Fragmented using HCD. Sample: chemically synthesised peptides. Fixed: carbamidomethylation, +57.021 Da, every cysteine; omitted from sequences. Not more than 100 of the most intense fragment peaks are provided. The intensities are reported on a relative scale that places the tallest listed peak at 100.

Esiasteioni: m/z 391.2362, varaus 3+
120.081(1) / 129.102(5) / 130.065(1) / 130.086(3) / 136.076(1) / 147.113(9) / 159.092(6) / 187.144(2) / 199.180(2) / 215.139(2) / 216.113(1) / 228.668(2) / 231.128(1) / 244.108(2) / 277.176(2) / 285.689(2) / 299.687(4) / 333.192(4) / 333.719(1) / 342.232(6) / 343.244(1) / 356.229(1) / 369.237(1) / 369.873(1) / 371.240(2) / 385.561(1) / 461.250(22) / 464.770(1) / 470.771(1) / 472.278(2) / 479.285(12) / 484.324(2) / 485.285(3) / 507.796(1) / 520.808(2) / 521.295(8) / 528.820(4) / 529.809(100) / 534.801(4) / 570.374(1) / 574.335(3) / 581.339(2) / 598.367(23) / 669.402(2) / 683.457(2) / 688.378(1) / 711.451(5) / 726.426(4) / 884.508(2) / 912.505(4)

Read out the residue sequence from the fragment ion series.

The precursor is at m/z 391.2362, its charge is 3+, and its neutral mass is 1170.687 Da.

Here is the y series, read from the C-terminus and starting from water plus a proton (19.018):
y1 147.113: +128.095 = K
y2 333.192: +186.079 = W
y(n) 461.250: +128.058 = maybe Q, or A + G; order not shown
y(n) 574.335: +113.085 = L/I
y(n) 688.378: +114.043 = N
Taking the last y ion from MH+ leaves 483.32 = a gap, left open

Start at 1.007 (a proton) and follow the b series from the N-terminus:
b2 215.139: +214.132 = maybe L/I + T; order not shown
b3 371.240: +156.101 = R
b4 484.324: +113.084 = L/I
b5 598.367: +114.043 = N
b6 711.451: +113.084 = L/I

That gives <214.132>RLNL<128.058>WK; these steps do not settle the rest. Each L may be isoleucine.

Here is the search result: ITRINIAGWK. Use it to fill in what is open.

214.132: IT, 214.132 by calculation
128.058: AG, 128.059 by calculation
Total: 1170.687 Da calculated, 1170.687 Da from the precursor.

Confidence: firm
Fragment matches: y1-H2O (129.102), y1-NH3 (130.086), y1 (147.113), W immonium (159.092), a2 (187.144), b2 (215.139), GW-CO internal (216.113), y4(2+) (231.128), GW internal (244.108), b5(2+) (299.687), y2 (333.192), a3 (343.244), b6(2+) (356.229), b3 (371.240), precursor-NH3(3+) (385.561), y4 (461.250), y8-NH3(2+) (470.771), y8(2+) (479.285), b4 (484.324), TRIN internal (485.285), y9-H2O(2+) (520.808), y9-NH3(2+) (521.295), y9(2+) (529.809), a5 (570.374), y5 (574.335), b5-NH3 (581.339), b5 (598.367), a6 (683.457), y6 (688.378), b6 (711.451)